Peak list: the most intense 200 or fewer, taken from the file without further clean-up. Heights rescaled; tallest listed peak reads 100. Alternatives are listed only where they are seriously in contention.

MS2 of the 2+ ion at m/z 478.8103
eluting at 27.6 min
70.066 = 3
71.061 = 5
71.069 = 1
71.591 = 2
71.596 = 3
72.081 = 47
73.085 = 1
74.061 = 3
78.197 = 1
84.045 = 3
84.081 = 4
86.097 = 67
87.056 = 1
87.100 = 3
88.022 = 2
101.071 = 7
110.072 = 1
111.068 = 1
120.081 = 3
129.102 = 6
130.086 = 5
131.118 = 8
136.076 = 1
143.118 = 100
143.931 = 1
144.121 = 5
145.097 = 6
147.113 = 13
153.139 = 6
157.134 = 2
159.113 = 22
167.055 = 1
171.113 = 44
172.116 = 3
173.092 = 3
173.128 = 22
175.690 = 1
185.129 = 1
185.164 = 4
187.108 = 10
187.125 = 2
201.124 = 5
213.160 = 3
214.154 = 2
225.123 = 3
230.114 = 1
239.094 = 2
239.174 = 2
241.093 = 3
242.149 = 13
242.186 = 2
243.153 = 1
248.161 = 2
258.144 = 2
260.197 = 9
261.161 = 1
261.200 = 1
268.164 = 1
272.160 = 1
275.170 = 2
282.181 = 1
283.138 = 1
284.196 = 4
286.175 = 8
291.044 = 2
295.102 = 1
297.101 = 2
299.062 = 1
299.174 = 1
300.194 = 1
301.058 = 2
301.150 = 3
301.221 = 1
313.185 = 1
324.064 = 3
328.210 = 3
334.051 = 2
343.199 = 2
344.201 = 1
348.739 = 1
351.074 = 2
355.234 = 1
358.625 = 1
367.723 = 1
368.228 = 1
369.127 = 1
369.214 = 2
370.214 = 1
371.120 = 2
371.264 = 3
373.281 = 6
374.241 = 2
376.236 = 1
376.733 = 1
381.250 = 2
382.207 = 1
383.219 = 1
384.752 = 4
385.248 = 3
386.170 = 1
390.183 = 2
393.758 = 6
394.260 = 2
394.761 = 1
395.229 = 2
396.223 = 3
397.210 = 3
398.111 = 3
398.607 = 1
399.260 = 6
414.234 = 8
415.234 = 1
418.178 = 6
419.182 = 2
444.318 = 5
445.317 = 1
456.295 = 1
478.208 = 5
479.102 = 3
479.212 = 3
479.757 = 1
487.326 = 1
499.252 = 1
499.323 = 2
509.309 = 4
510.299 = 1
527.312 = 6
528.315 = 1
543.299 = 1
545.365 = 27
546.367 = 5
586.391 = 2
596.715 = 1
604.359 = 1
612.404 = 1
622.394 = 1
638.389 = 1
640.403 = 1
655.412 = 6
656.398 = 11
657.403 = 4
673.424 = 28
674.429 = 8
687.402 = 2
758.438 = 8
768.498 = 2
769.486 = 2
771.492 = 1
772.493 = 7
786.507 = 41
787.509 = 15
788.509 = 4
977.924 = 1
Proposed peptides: {"GLISLVVQK": "99%"}
Modified residues: none; Theoretical neutral mass: 955.6066 Da; Precursor error: -0.6 ppm; Explained intensity: 61%; Source protein: Pyruvate kinase PKLR (PKLR, P30613); Residues: 222-230; Observed mass: 955.606 Da
Marked peaks:
147.113: y1
275.170: y2
374.241: y3
586.391: y5
673.424: y6
786.507: y7
393.758: y7^2
171.113: b2
284.196: b3
129.102: y1-18
130.086: y1-17
258.144: y2-17
655.412: y6-18
656.398: y6-17
328.210: y6-18^2
768.498: y7-18
769.486: y7-17
384.752: y7-18^2
385.248: y7-17^2
143.118: a2
173.128: int. IS-28
185.164: int. LV-28
201.124: int. IS
213.160: int. LV
282.181: int. SLV-18
300.194: int. SLV
399.260: int. SLVV
72.081: imm V
84.045: imm Q-17
84.081: imm K-17
86.097: imm L/I
101.071: imm Q
73.085: imm V iso1
87.100: imm L/I iso1
144.121: a2 iso1
172.116: b2 iso1
394.260: y7^2 iso1
394.761: y7^2 iso2
657.403: y6-17 iso1
674.429: y6 iso1
787.509: y7 iso1
788.509: y7 iso2

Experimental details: Organism of origin: Homo sapiens. Experimental condition: material: kidney tumour tissue; clinical group: renal cell carcinoma; extract: HLA class I immunopeptides (W6/32 immunoprecipitation); fraction: 3. The samples were not digested with a protease. Mass spectrometer used: Q Exactive HF.